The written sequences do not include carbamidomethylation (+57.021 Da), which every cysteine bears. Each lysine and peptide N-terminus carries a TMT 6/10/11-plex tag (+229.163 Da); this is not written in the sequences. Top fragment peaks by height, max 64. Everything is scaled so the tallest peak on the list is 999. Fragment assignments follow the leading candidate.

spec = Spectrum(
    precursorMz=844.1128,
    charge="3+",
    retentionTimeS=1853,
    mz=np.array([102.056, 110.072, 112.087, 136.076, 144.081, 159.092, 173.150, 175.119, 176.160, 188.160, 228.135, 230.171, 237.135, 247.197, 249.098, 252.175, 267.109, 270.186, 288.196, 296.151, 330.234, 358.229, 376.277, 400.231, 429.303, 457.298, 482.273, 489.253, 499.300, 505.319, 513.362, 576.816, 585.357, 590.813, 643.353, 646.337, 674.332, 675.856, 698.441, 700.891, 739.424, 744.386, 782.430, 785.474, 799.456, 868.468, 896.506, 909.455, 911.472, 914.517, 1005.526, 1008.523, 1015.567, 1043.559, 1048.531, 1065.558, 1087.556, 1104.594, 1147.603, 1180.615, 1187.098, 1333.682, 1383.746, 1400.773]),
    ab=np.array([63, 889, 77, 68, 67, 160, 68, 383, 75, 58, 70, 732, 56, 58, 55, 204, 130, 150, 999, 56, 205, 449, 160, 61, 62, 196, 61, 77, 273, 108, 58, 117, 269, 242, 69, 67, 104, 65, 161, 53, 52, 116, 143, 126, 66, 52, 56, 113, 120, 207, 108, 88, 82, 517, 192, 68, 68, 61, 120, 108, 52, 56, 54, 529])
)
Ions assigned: y1 +R at 175.119, y4 +PVQ at 499.300, y7 +SGR at 799.456, y7(2+) at 400.231, y9 +HE at 1065.558, y11(2+) +WV at 675.856, y12(2+) +H at 744.386, b1 +Q at 358.229, b2 +V at 457.298, b3 +Q at 585.357, b4 +L at 698.441, b5 +S at 785.474, b6 +E at 914.517, b7 +E at 1043.559, b8 +H at 1180.615, b8(2+) at 590.813, y4-17 at 482.273, y7-17 at 782.430, y8-17 at 911.472, y9-17 at 1048.531, y10-17 at 1147.603, y11-17 at 1333.682, b6-18 at 896.506, a1 at 330.234, a2 at 429.303, a7 at 1015.567, internal VQ at 228.135, internal VH at 237.135, internal EH-18 at 249.098, internal EH at 267.109, imm(E) at 102.056, imm(H) at 110.072, imm(R-17) at 112.087, imm(W) at 159.092, tag ion at 230.171
Match: QVQLSEEHWVHESGRPVQR (confidence 0.99)
Formula: C107[13C]4H173N34[15N]O33
Mass error: +5.0 ppm
Share of listed intensity explained: 64%
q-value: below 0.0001
Protein: Basement membrane-specific heparan sulfate proteoglycan core protein (Hspg2, Q05793)
Organism: Mus musculus

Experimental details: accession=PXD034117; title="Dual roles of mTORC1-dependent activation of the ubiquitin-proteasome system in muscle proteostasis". Organism of origin: Mus musculus. The protein sample was treated with trypsin for digestion. Instrument = Q Exactive HF.